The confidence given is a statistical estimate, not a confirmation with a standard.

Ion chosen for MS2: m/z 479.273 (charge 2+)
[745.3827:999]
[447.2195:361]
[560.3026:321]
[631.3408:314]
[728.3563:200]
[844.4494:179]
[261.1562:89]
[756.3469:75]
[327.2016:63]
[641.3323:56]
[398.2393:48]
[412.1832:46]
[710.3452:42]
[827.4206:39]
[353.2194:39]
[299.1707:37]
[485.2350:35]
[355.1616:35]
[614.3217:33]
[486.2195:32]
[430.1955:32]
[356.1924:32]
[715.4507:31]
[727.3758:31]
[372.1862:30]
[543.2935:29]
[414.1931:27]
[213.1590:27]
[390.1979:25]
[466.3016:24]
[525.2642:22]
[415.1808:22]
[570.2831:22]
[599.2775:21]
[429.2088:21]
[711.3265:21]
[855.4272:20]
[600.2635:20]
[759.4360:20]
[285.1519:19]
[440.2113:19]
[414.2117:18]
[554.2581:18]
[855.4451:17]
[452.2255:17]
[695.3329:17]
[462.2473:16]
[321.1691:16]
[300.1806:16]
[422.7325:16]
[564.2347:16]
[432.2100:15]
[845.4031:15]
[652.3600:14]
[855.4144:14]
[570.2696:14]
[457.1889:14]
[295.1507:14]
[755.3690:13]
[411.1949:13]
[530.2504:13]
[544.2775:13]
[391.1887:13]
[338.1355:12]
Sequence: LVNAQIGDK 0.55; or LVNAIQGDK 0.40
Two adjacent residues could be the other way round.
Neutral mass: 956.531 Da
Identified fragments (best match): y7 (745.3827) | y5 (560.3026) | y6 (631.3408) | y7-NH3 (728.3563) | y8 (844.4494) | b3 (327.2016) | b4 (398.2393) | y8-NH3 (827.4206) | int QIG (299.1707) | y7-H2O (727.3758) | b2 (213.1590) | y8-NH3^2 (414.2117) | y8^2 (422.7325)

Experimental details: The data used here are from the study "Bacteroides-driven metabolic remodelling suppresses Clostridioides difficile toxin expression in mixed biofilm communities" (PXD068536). The sample is from Phocaeicola dorei CL02T00C15. Proteins were cut into peptides with trypsin. The data come from timsTOF Pro.